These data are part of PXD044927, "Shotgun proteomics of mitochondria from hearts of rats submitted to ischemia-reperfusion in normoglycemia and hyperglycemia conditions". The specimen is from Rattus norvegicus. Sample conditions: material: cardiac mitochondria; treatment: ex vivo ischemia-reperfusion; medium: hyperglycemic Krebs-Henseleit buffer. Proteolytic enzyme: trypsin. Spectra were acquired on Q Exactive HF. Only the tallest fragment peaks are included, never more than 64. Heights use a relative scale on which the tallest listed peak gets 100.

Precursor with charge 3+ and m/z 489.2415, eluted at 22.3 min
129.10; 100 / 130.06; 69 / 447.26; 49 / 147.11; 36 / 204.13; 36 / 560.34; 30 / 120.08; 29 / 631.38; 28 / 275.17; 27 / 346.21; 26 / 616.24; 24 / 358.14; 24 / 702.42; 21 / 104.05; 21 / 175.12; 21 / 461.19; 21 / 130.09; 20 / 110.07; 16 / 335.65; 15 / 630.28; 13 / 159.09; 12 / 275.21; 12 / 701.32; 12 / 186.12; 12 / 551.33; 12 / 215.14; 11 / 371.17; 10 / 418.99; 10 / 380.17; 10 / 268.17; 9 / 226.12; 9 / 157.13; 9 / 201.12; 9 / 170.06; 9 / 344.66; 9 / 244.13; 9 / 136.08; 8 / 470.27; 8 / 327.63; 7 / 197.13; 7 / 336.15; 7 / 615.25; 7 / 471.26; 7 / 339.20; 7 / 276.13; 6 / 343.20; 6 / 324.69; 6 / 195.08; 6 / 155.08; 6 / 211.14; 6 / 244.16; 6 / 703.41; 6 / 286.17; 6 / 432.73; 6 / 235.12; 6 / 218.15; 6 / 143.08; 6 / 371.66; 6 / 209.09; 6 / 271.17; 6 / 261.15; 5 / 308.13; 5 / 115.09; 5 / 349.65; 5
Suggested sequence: QM[+15.9949]KNDMAALTAAGK (confidence 80%) or QMKNDM[+15.9949]AALTAAGK (confidence 15%)
Positional isomers that this scan does not fully resolve.
Observed mass: 1464.703 Da
Explained peaks for the first candidate: imm(M) at 104.05, y1-H2O at 129.10, y1-NH3 at 130.09, y1 at 147.11, y2-H2O at 186.12, y2 at 204.13, int(TAA-H2O) at 226.12, int(TAA) at 244.13, int(ALT-H2O) at 268.17, y3 at 275.17, int(ALT) at 286.17, b5-H2O²⁺ at 308.13, y4 at 346.21, y5 at 447.26, y6 at 560.34, b5-H2O at 615.25, b5-NH3 at 616.24, y7 at 631.38, y8 at 702.42